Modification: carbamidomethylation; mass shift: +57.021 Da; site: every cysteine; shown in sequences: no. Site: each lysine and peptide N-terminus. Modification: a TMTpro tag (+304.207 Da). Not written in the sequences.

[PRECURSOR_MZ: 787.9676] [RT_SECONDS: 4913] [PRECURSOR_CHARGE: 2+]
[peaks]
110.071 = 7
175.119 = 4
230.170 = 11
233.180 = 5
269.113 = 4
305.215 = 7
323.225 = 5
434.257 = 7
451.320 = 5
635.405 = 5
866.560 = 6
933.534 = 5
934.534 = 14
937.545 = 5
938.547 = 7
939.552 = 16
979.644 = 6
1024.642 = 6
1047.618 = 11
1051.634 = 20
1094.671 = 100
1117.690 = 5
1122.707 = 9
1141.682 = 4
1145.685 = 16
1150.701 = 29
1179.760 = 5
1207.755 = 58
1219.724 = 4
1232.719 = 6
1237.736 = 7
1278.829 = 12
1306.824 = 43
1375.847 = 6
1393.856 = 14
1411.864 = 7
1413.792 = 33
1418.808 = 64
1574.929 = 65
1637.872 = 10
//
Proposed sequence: EKLDLVSY
Posterior probability: 99%
Mods: only the fixed ones
Precursor error: -0.4 ppm
Explained intensity: 52%
Protein's organism: Rattus norvegicus
Cleavage: one end was not made by the enzyme
Stretches of unproven order: none
Fragment assignments: 269.113 (y2) | 305.215 (whole tag) | 434.257 (b1) | 866.560 (b2) | 979.644 (b3) | 1094.671 (b4) | 1141.682 (y7) | 1179.760 (a5) | 1207.755 (b5) | 1278.829 (a6) | 1306.824 (b6) | 1375.847 (b7-H2O) | 1393.856 (b7) | 1574.929 (precursor)

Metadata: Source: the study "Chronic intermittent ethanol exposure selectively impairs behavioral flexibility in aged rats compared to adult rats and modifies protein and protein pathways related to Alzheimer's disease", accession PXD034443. The sample was sourced from Rattus norvegicus. Experimental condition: material: hippocampus; time: young adult (8 weeks old at start); tmt mix: ethanol gavage and water gavage rats; fraction: 3. Proteins were proteolysed with trypsin. The spectra were recorded on Q Exactive HF.